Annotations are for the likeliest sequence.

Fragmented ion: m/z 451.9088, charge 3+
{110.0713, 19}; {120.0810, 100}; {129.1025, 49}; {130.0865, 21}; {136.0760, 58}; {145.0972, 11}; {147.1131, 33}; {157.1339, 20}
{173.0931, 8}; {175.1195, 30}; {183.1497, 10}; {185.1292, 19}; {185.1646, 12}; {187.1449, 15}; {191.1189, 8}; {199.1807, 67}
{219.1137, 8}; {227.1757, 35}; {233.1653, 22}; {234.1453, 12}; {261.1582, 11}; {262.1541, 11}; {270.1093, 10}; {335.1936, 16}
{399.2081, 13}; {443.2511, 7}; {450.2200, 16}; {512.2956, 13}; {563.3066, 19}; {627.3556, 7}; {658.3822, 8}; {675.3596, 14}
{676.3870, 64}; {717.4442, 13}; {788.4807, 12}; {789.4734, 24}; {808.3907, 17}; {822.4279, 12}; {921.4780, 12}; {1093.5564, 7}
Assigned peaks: 110.0713 (immonium H); 120.0810 (immonium F); 129.1025 (y1-H2O); 130.0865 (y1-NH3); 145.0972 (y3²⁺); 147.1131 (y1); 233.1653 (a2); 261.1582 (b2); 675.3596 (y7-H2O); 808.3907 (y8); 921.4780 (y9); 1093.5564 (y11)
Rank 1: LFATLDGLD[Dehydrated]HAAK (20%); LFATLD[Dehydrated]GLDHAAK (15%)

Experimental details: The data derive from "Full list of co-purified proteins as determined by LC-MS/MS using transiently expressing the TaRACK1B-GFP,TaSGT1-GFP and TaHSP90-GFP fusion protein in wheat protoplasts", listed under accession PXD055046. Sample source (organism): Triticum aestivum. The sample: material: protoplasts; genotype: transient expression of TaSGT1-GFP; treatment: bait TaSGT1-GFP; time: 16 h after transfection; extract: immunoprecipitation eluate. The protein sample was treated with trypsin for digestion. Fragmentation method: HCD.